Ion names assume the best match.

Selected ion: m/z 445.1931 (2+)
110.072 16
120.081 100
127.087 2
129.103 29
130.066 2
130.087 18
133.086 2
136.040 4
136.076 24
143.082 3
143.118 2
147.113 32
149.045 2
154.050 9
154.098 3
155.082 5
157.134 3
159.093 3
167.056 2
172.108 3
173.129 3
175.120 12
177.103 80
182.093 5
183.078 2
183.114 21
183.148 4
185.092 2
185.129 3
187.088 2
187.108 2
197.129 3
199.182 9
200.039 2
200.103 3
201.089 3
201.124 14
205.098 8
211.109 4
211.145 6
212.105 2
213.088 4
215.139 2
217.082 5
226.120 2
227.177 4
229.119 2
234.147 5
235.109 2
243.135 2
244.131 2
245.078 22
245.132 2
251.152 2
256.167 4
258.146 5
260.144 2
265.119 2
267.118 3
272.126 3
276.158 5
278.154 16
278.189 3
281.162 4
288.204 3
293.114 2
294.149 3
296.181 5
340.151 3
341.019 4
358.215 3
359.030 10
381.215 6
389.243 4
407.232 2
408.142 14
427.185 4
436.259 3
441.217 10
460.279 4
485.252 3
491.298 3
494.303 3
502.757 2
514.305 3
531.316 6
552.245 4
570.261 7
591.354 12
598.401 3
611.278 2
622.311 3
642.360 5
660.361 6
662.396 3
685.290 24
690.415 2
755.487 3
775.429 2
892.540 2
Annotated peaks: 147.113 y1 +K | 278.154 y2 +M | 441.217 y3 +Y | 570.261 y4 +E | 685.290 y5 +D | 205.098 b2 +GF | 129.103 y1-H2O | 130.087 y1-NH3 | 260.144 y2-H2O | 552.245 y4-H2O | 187.088 b2-H2O | 177.103 a2 | 217.082 int. DE-CO | 245.078 int. DE | 265.119 int. EY-CO | 293.114 int. EY | 408.142 int. DEY | 120.081 Imm-F | 136.076 Imm-Y
Assignment: GFDEYMK (99%)
Modifications: none
Calculated monoisotopic mass: 888.3688 Da
Error: +3.2 ppm
Explained intensity: 54%
Backbone bonds with an ion: 5 of 6
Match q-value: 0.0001
Source protein: Fatty acid-binding protein 5 (FABP5, Q01469)
Organism: Homo sapiens
Observed mass: 888.372 Da

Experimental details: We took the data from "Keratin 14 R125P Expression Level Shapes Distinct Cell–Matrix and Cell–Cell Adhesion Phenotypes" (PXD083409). The origin of the sample is Homo sapiens. Enzyme used for proteolysis: trypsin. Which instrument? Q Exactive HF.